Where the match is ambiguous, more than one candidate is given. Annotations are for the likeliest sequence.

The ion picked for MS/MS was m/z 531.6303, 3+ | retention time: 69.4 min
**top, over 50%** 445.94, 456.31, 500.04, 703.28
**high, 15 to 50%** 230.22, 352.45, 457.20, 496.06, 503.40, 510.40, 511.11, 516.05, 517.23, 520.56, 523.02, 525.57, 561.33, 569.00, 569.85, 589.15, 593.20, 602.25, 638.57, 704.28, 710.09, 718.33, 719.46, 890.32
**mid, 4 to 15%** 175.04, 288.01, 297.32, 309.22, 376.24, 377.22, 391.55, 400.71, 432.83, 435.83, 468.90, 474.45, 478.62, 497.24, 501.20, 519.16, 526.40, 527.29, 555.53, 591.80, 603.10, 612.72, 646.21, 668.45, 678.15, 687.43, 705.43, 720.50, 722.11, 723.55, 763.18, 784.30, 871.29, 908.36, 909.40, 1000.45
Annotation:
| m/z | ion |
|---|---|
| 175.04 | y1 |
| 288.01 | y2 |
| 456.31 | y4 |
| 593.20 | y5 |
| 722.11 | y6 |
| 890.32 | y8 |
| 445.94 | y8^2+ |
| 602.25 | b3 |
| 703.28 | b4 |
| 871.29 | b6 |
| 1000.45 | b7 |
| 710.09 | b11^2+ |
| 525.57 | precursor-H2O^3+ |
| 457.20 | y4 M+1 |
| 603.10 | b3 M+1 |
| 704.28 | b4 M+1 |
Assignment: (tmt)-SWVTPAEHPAIR
Certainty: 0.99
Modified residues: a TMT 6/10/11-plex tag on the N-terminus | Elemental formula: C70[13C]4H114N19[15N]O19 | Calculated monoisotopic mass: 1591.8674 Da | Intensity explained: 37% | Protein: YgeY family selenium metabolism-linked hydrolase (PAPYR_7431, A0ABQ8UGZ3) | Protein positions: 390-401 | Species: Paratrimastix pyriformis | Measured neutral mass: 1591.869 Da | Stretches of unproven order: S1-V3, P5-A6, P9-A10

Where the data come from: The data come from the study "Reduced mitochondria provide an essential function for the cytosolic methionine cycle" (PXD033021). Sample from Paratrimastix pyriformis. Conditions of this sample: material: cells; tmt channels: differential centrifugation subcellular fractions (LOPIT). Proteolysis was carried out with trypsin. MS2 spectra: CID, acquired on Orbitrap Fusion. Fragment m/z values are accurate only to about 0.5.